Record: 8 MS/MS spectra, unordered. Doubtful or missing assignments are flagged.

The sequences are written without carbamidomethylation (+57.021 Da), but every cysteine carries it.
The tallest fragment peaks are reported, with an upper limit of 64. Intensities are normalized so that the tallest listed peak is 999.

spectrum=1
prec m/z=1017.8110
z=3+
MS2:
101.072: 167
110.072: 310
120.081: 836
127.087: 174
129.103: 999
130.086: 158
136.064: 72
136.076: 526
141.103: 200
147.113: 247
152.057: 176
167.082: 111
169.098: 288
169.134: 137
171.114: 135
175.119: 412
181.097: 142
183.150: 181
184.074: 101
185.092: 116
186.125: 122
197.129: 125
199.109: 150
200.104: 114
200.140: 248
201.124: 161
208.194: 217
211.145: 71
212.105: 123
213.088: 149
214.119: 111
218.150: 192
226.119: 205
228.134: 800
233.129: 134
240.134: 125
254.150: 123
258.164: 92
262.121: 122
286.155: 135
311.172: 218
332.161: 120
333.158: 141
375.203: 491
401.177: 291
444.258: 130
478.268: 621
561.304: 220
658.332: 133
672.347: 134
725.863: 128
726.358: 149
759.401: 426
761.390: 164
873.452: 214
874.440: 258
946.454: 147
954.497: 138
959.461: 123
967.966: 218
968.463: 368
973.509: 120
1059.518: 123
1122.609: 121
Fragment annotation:
m/z 147.113: y1
m/z 725.863: b13++
m/z 761.390: b14++
m/z 129.103: y1-H2O
m/z 130.086: y1-NH3
m/z 186.125: y2-H2O
m/z 946.454: y19-H3PO4++
m/z 101.072: imm Q
m/z 110.072: imm H
m/z 136.076: imm Y
m/z 726.358: b13++ isotope
Peptide: LQTDHIGHTGYINAVTIS(ph)PDGSLCASGGK as its M+2 isotope
Confidence: 0.25
Not ruled out: VWDVLNGDFSTVQARPPS(ph)SQQPLEGDK as its M+1 isotope (confidence 0.05); LQTDHIGHTGYINAVT(ph)ISPDGSLCASGGK as its M+2 isotope (confidence 0.05)

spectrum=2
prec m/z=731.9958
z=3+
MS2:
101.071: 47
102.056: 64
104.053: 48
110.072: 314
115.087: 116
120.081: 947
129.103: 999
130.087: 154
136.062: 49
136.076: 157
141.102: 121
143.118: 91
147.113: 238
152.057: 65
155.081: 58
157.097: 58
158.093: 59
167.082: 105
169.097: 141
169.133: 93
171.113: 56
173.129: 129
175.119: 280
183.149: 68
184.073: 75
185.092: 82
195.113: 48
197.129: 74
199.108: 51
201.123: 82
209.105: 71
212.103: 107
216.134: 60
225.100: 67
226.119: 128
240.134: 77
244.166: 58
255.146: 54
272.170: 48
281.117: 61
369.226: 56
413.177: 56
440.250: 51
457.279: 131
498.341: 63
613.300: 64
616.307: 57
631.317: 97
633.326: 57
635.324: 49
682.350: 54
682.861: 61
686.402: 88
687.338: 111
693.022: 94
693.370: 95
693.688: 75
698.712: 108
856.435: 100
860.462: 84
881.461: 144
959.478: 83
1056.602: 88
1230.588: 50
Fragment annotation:
m/z 147.113: y1
m/z 457.279: y4
m/z 856.435: b7
m/z 129.103: y1-H2O
m/z 130.087: y1-NH3
m/z 440.250: y4-NH3
m/z 102.056: imm E
m/z 104.053: imm M
m/z 110.072: imm H
Peptide: KLEDLCPST(ph)HNM(ox)DVPNVK as its M+1 isotope
Confidence: 0.30
Not ruled out: KLEDLCPS(ph)THNM(ox)DVPNVK as its M+1 isotope (confidence 0.30)
These differ only in where the modification sits.

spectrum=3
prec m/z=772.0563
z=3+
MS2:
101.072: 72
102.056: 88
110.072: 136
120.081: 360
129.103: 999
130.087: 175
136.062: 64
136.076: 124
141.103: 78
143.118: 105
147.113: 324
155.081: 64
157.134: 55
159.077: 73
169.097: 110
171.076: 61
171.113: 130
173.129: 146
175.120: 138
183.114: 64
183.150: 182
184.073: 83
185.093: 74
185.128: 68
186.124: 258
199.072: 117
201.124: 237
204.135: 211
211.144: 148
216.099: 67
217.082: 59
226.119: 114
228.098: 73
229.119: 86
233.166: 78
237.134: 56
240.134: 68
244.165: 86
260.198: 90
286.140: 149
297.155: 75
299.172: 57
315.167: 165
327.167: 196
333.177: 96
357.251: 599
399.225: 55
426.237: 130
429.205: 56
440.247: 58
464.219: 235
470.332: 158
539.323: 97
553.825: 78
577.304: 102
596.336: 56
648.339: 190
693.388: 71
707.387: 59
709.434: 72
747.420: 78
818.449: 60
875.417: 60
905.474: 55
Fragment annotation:
m/z 147.113: y1
m/z 204.135: y2
m/z 333.177: y3
m/z 464.219: y4
m/z 577.304: y5
m/z 648.339: y6
m/z 747.420: y7
m/z 818.449: y8
m/z 905.474: y9
m/z 201.124: b2
m/z 129.103: y1-H2O
m/z 130.087: y1-NH3
m/z 186.124: y2-H2O
m/z 315.167: y3-H2O
m/z 183.114: b2-H2O
m/z 240.134: b3-H2O
m/z 327.167: b4-H3PO4
m/z 426.237: b5-H3PO4
m/z 539.323: b6-H3PO4
m/z 596.336: b7-H3PO4
m/z 709.434: b8-H3PO4
m/z 173.129: a2
m/z 286.140: int GID
m/z 399.225: int IGID
m/z 102.056: imm E
Peptide: VTGS(ph)VIGIDLGTTNSAVAIMEGK as its M+1 isotope
Confidence: 0.60
Not ruled out: VTGSVIGIDLGT(ph)TNSAVAIMEGK as its M+1 isotope (confidence 0.15); VTGSVIGIDLGTT(ph)NSAVAIMEGK as its M+1 isotope (confidence 0.15); VT(ph)GSVIGIDLGTTNSAVAIMEGK as its M+1 isotope (confidence 0.05)
These differ only in where the modification sits.
Source protein: Iron-sulfur cluster biogenesis chaperone, mitochondrial (hsp70-5, Q7RVX2); Taxon: Neurospora crassa

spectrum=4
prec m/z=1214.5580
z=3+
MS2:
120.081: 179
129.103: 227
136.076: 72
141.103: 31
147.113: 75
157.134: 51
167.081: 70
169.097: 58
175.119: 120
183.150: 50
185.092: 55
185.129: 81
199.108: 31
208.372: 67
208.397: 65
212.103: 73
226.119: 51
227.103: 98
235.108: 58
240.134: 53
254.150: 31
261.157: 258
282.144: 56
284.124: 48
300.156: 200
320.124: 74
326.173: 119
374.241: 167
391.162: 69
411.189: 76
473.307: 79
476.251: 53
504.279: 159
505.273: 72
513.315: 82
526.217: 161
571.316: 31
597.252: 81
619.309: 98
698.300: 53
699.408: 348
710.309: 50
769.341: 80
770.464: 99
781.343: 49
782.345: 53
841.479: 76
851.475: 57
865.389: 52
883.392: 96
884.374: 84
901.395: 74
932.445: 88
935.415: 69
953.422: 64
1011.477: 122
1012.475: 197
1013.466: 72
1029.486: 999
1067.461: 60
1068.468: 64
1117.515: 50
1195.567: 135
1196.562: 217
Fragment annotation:
m/z 147.113: y1
m/z 261.157: y3
m/z 374.241: y4
m/z 473.307: y5
m/z 699.408: y7
m/z 841.479: y9
m/z 185.129: b2
m/z 300.156: b3
m/z 129.103: y1-H2O
m/z 282.144: b3-H2O
m/z 157.134: a2
m/z 240.134: int AAP
m/z 320.124: int DFG
m/z 326.173: int PEV
m/z 391.162: int ADFG
m/z 120.081: imm F
m/z 136.076: imm Y
Peptide: IADFGLSNIM(ox)TDGNFLKTSCGS(ph)PNYAAPEVIGGK as its M+1 isotope
Confidence: 0.35
Not ruled out: IADFGLSNIM(ox)TDGNFLKTS(ph)CGSPNYAAPEVIGGK as its M+1 isotope (confidence 0.05)
These differ only in where the modification sits.

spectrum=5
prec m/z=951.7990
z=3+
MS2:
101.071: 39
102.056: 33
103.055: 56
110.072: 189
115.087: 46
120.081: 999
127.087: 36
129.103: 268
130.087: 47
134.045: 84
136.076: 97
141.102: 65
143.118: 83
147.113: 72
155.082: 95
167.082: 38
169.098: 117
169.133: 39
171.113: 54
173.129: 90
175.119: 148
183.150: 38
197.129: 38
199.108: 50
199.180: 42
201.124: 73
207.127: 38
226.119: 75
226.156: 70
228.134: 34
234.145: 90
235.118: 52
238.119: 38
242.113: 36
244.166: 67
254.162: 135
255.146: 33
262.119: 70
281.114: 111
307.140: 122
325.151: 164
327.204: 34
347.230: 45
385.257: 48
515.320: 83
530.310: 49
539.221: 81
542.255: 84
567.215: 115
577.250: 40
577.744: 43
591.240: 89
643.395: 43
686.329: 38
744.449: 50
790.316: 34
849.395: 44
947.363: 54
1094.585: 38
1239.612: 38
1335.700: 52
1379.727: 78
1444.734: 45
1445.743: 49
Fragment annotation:
m/z 175.119: y1
m/z 530.310: y5
m/z 643.395: y6
m/z 744.449: y7
m/z 1239.612: y11
m/z 1335.700: y12-NH3
m/z 199.180: a2
m/z 102.056: imm E
m/z 110.072: imm H
m/z 120.081: imm F
Peptide: LLPGST(ph)PTAASFEFLDENHTLGNALR as its M+2 isotope
Confidence: 0.35
Not ruled out: LLPGSTPTAAS(ph)FEFLDENHTLGNALR as its M+2 isotope (confidence 0.10); LLPGS(ph)TPTAASFEFLDENHTLGNALR as its M+2 isotope (confidence 0.10)
These differ only in where the modification sits.

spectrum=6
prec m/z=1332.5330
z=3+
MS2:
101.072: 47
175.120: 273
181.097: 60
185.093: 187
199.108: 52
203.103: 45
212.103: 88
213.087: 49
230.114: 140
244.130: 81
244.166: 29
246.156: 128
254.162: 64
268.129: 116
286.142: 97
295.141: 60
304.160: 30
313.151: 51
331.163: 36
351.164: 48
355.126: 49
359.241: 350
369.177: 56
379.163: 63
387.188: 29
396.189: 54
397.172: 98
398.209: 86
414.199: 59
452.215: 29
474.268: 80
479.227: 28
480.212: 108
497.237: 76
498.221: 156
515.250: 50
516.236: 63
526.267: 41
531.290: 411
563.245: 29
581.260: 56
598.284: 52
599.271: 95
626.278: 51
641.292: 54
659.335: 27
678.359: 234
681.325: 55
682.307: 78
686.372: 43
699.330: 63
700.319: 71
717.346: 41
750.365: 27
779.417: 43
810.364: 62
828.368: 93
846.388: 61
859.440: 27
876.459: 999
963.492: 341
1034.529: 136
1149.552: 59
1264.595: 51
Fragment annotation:
m/z 175.120: y1
m/z 246.156: y2
m/z 359.241: y3
m/z 474.268: y4
m/z 531.290: y5
m/z 678.359: y6
m/z 876.459: y8
m/z 963.492: y9
m/z 1034.529: y10
m/z 1149.552: y11
m/z 1264.595: y12
m/z 230.114: b2
m/z 331.163: b3
m/z 859.440: y8-NH3
m/z 212.103: b2-H2O
m/z 213.087: b2-NH3
m/z 313.151: b3-H2O
m/z 414.199: b4-H2O
m/z 515.250: b5-H2O
m/z 516.236: b5-NH3
m/z 717.346: b7-H3PO4
m/z 846.388: b8-H3PO4
m/z 101.072: a1
m/z 181.097: int PT-H2O
m/z 185.093: int SP
m/z 199.108: int PT
m/z 203.103: int TT
m/z 268.129: int SPT-H2O
m/z 286.142: int SPT
m/z 526.267: int PTAQQ
m/z 641.292: int PTAQQD
Peptide: QTTTTTT(ph)EPTAQQDQESNDNNDDDDDASPTFGDLAR as its M+1 isotope
Confidence: 0.30
Not ruled out: QTTTTTTEPTAQQDQES(ph)NDNNDDDDDASPTFGDLAR as its M+1 isotope (confidence 0.20); QTTTTTTEPT(ph)AQQDQESNDNNDDDDDASPTFGDLAR as its M+1 isotope (confidence 0.15); QTTTTT(ph)TEPTAQQDQESNDNNDDDDDASPTFGDLAR as its M+1 isotope (confidence 0.10)
These differ only in where the modification sits.

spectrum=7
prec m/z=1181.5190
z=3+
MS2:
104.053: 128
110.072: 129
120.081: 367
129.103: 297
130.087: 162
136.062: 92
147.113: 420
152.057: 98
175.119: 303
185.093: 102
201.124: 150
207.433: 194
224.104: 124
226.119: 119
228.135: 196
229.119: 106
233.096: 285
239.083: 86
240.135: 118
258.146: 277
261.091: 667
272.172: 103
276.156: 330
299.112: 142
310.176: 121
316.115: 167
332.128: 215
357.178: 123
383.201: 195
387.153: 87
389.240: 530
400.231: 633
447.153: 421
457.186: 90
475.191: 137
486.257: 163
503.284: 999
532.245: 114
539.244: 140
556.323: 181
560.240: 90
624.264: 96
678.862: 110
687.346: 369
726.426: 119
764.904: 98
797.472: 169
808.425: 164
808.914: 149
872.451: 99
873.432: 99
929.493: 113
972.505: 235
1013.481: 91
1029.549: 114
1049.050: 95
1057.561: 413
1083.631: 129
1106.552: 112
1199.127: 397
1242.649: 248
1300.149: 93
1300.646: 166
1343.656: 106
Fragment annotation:
m/z 175.119: y1
m/z 400.231: y3
m/z 556.323: y5
m/z 726.426: y7
m/z 797.472: y8
m/z 1106.552: y21++
m/z 383.201: y3-NH3
m/z 1029.549: y10-H3PO4
m/z 678.862: y13-H3PO4++
m/z 764.904: y15-H3PO4++
m/z 808.425: y16-H3PO4++
m/z 872.451: y17-H3PO4++
m/z 972.505: y19-H3PO4++
m/z 1057.561: y21-H3PO4++
m/z 1199.127: y24-H3PO4++
m/z 1242.649: y25-H3PO4++
m/z 1300.149: y26-H3PO4++
m/z 1343.656: y27-H3PO4++
m/z 475.191: b6-H3PO4
m/z 228.135: int GLG
m/z 240.135: int GLS-H2O
m/z 258.146: int GLS
m/z 357.178: int ADGL
m/z 387.153: int PSSD
m/z 120.081: imm F
m/z 1300.646: y26-H3PO4++ isotope
Peptide: FS(ph)GGSGPSSDSPADGLSLQSTAGNRYS(ph)AGLGVPQR as its M+2 isotope
Confidence: 0.40
Not ruled out: FSGGS(ph)GPSSDSPADGLSLQSTAGNRYS(ph)AGLGVPQR as its M+2 isotope (confidence 0.40); FSGGSGPS(ph)SDSPADGLSLQSTAGNRYS(ph)AGLGVPQR as its M+2 isotope (confidence 0.10); FSGGSGPSS(ph)DSPADGLSLQSTAGNRYS(ph)AGLGVPQR as its M+2 isotope (confidence 0.05)
These differ only in where the modification sits.
Source protein: MAP kinase activator (NCU06593, Q7S9S2); Taxon: Neurospora crassa

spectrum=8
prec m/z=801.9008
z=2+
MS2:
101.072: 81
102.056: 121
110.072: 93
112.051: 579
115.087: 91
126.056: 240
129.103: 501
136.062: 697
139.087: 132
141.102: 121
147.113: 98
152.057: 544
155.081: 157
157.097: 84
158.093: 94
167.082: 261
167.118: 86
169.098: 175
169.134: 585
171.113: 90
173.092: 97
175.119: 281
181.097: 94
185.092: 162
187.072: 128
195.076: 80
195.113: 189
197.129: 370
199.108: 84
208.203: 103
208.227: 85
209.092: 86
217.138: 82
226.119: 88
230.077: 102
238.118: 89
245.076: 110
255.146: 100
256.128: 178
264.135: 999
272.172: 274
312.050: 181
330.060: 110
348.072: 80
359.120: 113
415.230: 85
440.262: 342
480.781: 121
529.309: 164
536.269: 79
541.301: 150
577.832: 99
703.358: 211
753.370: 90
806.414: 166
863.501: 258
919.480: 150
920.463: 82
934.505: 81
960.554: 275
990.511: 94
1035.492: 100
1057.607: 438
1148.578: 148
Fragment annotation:
m/z 541.301: y6
m/z 863.501: y9
m/z 960.554: y10
m/z 480.781: y10++
m/z 1057.607: y11
m/z 529.309: y11++
m/z 577.832: y12++
m/z 185.092: b2
m/z 167.082: b2-H2O
m/z 157.097: a2
Peptide: SPS(ph)PPPPPPKPAGPTV
Confidence: 0.60
Not ruled out: S(ph)PSPPPPPPKPAGPTV (confidence 0.15)
These differ only in where the modification sits.

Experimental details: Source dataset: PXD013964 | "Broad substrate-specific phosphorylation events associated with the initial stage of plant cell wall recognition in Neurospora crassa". Biological source: Neurospora crassa. Enzyme used for proteolysis: trypsin. Tandem mass spectra were obtained on Q Exactive.